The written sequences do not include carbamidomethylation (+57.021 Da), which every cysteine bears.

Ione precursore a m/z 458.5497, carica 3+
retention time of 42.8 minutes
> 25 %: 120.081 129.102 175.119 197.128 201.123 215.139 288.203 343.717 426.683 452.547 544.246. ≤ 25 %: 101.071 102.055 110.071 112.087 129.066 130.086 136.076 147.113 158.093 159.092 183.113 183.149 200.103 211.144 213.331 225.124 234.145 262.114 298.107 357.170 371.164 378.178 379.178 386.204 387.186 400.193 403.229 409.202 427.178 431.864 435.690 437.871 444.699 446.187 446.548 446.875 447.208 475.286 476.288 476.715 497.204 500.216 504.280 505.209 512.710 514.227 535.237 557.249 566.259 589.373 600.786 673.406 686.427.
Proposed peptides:
1. EIAQDFKTDLR with a calcium ion in place of two protons (+37.947 Da); the site is not settled | 90%
Neutral mass: 1372.627 Da
What each peak is: {"288.203": "y2", "175.119": "y1", "215.139": "a2", "452.547": "p-H2O³⁺", "120.081": "immonium F", "426.683": "b7-H2O²⁺", "102.055": "a1", "427.178": "b7-NH3²⁺", "566.259": "y9²⁺", "403.229": "y3", "504.280": "y4", "435.690": "b7²⁺", "557.249": "y9-H2O²⁺", "158.093": "y1-NH3", "386.204": "y3-NH3", "101.071": "immonium Q", "112.087": "immonium R-NH3", "225.124": "b2-H2O"}

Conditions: Taxon: Dreissena polymorpha. Digested with trypsin. Measured on Q Exactive.